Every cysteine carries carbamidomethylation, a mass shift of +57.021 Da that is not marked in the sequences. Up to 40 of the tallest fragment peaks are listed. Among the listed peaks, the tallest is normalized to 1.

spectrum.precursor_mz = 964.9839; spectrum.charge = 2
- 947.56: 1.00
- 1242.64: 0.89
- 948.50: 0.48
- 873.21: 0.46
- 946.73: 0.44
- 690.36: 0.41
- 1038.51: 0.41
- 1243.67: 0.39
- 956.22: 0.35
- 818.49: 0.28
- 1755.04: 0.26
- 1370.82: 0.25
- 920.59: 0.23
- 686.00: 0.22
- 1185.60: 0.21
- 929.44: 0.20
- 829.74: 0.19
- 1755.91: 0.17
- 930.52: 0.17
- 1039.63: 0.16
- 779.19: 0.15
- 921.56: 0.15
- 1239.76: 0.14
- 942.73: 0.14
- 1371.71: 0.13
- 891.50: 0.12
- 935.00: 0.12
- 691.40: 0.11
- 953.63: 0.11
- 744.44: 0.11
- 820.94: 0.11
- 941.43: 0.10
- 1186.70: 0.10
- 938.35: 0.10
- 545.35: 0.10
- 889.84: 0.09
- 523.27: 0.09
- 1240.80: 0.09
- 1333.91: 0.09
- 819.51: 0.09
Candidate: ALSTGEKGFGYKGSSFHR (very high, 99%)
PTMs: none
Molecular formula: C86H129N25O26
Precursor error: -0.4 ppm
Protein: Peptidyl-prolyl cis-trans isomerase A (Ppia, P17742)
Taxon: Mus musculus
Observed mass: 1927.953 Da
Order taken from the database: G5-E6, G10-Y11, G13-H17
Ion assignments: y12^2+ at 686.00, y6 at 690.36, y6 isotope at 691.40, b8 at 744.44, y14^2+ at 779.19, y7 at 818.49, y7 isotope at 819.51, y15^2+ at 829.74, y16^2+ at 873.21, b9 at 891.50, y17-18^2+ or a10 at 920.59, y17^2+ at 929.44, p-18^2+ at 956.22, y9 at 1038.51, y9 isotope at 1039.63, y10 at 1185.60, y10 isotope at 1186.70, b12 at 1239.76, b12 isotope at 1240.80, y11 at 1242.64, y11 isotope at 1243.67, y12 at 1370.82, y12 isotope at 1371.71, b17 at 1755.04, b17 isotope at 1755.91

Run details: The sample was prepared from Mus musculus. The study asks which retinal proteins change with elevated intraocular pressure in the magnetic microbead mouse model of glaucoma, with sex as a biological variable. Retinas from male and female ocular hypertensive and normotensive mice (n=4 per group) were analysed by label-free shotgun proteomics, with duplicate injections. Proteins were subjected to digestion with trypsin. Mass spectrometer used: LTQ Orbitrap Velos. Expect fragment mass errors of up to 0.5 m/z.